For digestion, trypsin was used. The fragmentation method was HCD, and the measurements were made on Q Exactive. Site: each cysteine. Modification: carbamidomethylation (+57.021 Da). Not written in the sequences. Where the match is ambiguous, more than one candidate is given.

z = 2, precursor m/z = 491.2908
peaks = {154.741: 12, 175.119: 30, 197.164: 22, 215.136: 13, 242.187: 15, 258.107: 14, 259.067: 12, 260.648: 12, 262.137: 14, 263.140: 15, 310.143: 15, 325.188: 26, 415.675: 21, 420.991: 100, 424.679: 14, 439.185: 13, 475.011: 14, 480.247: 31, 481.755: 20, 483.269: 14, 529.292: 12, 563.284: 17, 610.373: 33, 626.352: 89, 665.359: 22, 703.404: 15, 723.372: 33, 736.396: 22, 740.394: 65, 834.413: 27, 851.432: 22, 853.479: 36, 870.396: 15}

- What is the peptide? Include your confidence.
  KINPPDAVK (99%)

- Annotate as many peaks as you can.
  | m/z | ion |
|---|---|
| 242.187 | b2 |
| 325.188 | internal INP |
| 480.247 | internal PPDAV |
| 626.352 | y6 |
| 665.359 | b6 |
| 723.372 | y7-17 |
| 736.396 | b7 |
| 740.394 | y7 |
| 853.479 | y8 |

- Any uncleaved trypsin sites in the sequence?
  1, on the C-terminal side of K1.